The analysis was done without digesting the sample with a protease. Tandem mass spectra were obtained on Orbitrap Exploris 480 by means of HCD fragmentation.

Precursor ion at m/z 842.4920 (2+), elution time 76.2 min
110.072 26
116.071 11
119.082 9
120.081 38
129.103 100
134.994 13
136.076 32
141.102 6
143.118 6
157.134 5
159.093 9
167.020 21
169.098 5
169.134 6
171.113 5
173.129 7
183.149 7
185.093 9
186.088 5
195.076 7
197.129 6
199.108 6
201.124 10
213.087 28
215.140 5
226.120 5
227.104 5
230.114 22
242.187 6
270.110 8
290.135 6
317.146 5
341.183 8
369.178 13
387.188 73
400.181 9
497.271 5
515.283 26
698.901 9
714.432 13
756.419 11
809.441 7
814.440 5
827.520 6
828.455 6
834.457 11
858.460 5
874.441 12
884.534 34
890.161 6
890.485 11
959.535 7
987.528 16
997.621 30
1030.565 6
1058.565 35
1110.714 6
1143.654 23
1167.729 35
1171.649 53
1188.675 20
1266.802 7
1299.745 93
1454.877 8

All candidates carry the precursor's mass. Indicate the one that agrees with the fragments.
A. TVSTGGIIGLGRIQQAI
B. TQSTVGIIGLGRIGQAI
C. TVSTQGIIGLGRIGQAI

TQSTVGIIGLGRIGQAI (B). The number of matched b and y ions is 1 for A, 10 for B and 7 for C.

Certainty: 0.99
Ions assigned: 213.09 b2-NH3; 230.11 b2; 317.15 b3; 400.18 b4-H2O; 714.43 y7; 827.52 y8; 884.53 y9; 997.62 y10; 1110.71 y11; 1167.73 y12; 1266.80 y13; 1454.88 y15